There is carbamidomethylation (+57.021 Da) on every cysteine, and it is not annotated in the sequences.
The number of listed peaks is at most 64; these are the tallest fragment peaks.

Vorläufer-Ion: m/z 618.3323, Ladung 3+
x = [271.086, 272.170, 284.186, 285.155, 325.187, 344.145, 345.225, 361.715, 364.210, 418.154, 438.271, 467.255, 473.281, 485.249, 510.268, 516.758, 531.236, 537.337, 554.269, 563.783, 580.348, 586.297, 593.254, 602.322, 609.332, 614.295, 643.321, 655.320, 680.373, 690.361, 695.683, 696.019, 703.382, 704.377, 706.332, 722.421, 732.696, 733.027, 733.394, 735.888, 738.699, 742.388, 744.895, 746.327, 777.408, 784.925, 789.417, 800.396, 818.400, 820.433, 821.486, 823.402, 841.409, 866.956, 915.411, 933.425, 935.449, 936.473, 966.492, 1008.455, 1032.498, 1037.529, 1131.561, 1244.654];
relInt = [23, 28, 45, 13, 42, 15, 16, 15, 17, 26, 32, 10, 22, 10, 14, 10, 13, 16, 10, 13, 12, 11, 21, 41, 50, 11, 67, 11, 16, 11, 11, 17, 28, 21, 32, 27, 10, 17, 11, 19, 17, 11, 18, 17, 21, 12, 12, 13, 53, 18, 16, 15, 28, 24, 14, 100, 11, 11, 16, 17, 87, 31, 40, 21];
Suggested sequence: AAAAPQVLVVDDTEQVAR (0.99)
PTMs: none; Chemical formula: C79H133N23O28; Calculated monoisotopic mass: 1851.9690 Da; Explained intensity: 47%; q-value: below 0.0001; Stretches of unproven order: P5-Q6, V16-R18
Annotation: 285.155 b4, 325.187 PQV internal, 345.225 y3, 438.271 PQVL internal, 473.281 y4, 510.268 b6, 516.758 y9²⁺, 537.337 PQVLV internal, 602.322 y5, 609.332 b7, 703.382 y6, 722.421 b8, 784.925 y14²⁺, 800.396 y7-H2O, 818.400 y7, 820.433 y15²⁺, 821.486 b9, 915.411 y8-H2O, 933.425 y8, 1032.498 y9, 1131.561 y10, 1244.654 y11

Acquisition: Sample species: Myxococcus xanthus. Peptides were generated by digestion with trypsin. Instrument: Orbitrap Exploris 480; fragmentation: HCD.